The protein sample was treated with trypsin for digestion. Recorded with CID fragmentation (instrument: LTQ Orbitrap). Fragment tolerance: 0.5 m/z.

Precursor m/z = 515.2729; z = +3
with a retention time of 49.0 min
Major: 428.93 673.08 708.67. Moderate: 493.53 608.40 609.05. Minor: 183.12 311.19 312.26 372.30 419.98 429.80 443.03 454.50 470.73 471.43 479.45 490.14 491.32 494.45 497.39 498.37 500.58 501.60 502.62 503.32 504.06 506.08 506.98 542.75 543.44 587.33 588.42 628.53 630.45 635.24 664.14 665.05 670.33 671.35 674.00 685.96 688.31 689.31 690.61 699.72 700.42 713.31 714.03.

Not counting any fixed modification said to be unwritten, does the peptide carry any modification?
No modification to report.

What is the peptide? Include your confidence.
KAEMVELRPSGGNR
Conf.: high, 99%

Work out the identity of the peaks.
587.33 [y_6], 428.93 [y_8^2], 493.53 [y_9^2], 542.75 [y_10^2], 608.40 [y_11^2], 673.08 [y_12^2], 708.67 [y_13^2], 688.31 [b_6], 479.45 [b_8^2], 670.33 [b_6-H2O], 671.35 [b_6-NH3], 588.42 [y_6 isotope], 689.31 [b_6 isotope]